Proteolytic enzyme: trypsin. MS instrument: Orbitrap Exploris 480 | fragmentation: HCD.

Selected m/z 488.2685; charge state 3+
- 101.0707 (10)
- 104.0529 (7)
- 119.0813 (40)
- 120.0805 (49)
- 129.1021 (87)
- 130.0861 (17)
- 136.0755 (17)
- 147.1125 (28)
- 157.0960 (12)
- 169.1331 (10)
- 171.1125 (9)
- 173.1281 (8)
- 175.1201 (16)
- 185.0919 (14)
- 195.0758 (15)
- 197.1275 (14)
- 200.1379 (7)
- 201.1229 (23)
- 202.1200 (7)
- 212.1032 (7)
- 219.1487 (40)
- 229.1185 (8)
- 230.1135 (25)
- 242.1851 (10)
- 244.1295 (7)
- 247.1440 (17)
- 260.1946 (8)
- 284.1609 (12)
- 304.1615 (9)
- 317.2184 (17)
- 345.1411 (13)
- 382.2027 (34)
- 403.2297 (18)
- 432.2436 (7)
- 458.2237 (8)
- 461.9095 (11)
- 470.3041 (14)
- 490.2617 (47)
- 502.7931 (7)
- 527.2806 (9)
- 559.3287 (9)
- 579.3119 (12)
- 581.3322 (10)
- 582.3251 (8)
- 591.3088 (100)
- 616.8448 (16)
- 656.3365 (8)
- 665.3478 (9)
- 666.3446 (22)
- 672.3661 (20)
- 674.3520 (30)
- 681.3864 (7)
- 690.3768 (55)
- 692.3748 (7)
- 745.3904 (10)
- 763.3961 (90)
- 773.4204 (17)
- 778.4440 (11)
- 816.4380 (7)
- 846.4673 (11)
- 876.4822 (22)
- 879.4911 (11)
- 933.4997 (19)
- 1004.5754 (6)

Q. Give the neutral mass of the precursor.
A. It comes to 1461.784 Da, via (m/z − 1.00728) × 3.

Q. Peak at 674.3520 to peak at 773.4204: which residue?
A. The interval measures 99.0684 and matches valine (V), residue mass 99.0684.

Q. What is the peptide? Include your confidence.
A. FVSPVSGVVTSVER
ID confidence: secure, 99%
Lower-ranked matches: n/a

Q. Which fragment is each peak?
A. 175.1201 y1, 304.1615 y2, 403.2297 y3, 202.1200 y3++, 490.2617 y4, 591.3088 y5, 690.3768 y6, 846.4673 y8, 933.4997 y9, 247.1440 b2, 674.3520 b7, 773.4204 b8, 672.3661 y6-H2O, 656.3365 b7-H2O, 219.1487 a2, 244.1295 VSG internal, 284.1609 VSP internal, 120.0805 immonium F
Likely interfering peptide: TQDIKLPSFDGLK/3 at m/z 487.94, with 147.1125 y1, 230.1135 b2, 260.1946 y2, 317.2184 y3, 345.1411 b3, 432.2436 y4, 458.2237 b4, 579.3119 y5, 666.3446 y6, 763.3961 y7, 876.4822 y8, 1004.5754 y9